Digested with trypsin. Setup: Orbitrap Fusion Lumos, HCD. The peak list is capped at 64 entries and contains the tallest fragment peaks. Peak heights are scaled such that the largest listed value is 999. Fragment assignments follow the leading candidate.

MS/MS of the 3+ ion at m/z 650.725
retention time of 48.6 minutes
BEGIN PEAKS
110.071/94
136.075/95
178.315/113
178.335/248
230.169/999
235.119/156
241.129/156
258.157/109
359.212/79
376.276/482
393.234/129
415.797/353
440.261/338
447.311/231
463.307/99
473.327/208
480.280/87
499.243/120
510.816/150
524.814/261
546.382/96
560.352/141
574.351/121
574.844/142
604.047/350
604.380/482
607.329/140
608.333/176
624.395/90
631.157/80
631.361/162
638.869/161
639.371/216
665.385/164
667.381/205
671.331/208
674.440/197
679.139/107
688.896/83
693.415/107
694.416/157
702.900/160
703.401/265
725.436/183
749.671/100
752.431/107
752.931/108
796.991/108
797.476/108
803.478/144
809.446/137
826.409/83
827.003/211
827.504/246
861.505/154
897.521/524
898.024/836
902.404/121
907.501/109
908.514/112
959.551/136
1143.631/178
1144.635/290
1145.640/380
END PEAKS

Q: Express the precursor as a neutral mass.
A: Neutral mass: 1949.153 Da; formula: (m/z − 1.00728) × 3.

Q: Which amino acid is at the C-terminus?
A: Lysine [K].

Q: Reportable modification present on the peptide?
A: Yes. To be listed: a TMT 6/10/11-plex tag on the N-terminus, a TMT 6/10/11-plex tag on K3 and a TMT 6/10/11-plex tag on K13.

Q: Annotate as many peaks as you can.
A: 376.276: y1 +K(tmt) | 447.311: y2 +A | 546.382: y3 +V | 674.440: y5 +GA | 803.478: y6 +E | 393.234: y10^3+ | 359.212: b1 +(tmt)-E | 524.814: b6^2+ | 574.351: b7^2+ +V | 638.869: b8^2+ +E | 667.381: b9^2+ +G | 702.900: b10^2+ +A | 752.431: b11^2+ +V | 230.169: intact tag | 639.371: b8^2+ 13C | 703.401: b10^2+ 13C | 752.931: b11^2+ 13C

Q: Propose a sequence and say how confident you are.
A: (tmt)-EGK(tmt)FGAVEGAVAK(tmt)
Probability correct: 99%